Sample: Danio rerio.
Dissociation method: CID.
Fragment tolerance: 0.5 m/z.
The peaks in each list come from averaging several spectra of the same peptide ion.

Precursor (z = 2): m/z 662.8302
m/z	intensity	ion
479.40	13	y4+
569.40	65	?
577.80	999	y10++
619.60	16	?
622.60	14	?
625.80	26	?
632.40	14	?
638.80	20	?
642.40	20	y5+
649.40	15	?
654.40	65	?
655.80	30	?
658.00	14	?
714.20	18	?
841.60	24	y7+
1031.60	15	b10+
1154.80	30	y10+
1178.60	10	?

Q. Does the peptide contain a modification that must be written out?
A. Negative.

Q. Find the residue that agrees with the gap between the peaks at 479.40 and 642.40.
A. The gap is 163.00, which matches tyrosine (Y), residue mass 163.06.

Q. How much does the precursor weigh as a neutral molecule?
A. M = (m/z − 1.00728) × 2 = 1323.646 Da.

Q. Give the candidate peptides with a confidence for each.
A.
- AVPTDQAYNAFK 99%

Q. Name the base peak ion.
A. It is y10++ at m/z 577.80: the last 10 residues (PTDQAYNAFK), charge 2+.

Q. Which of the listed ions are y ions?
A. y4, y5, y7 and y10.

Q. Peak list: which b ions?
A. b10.

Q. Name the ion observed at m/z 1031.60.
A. m/z 1031.60, ion b10+, the first 10 residues (AVPTDQAYNA), charge 1+.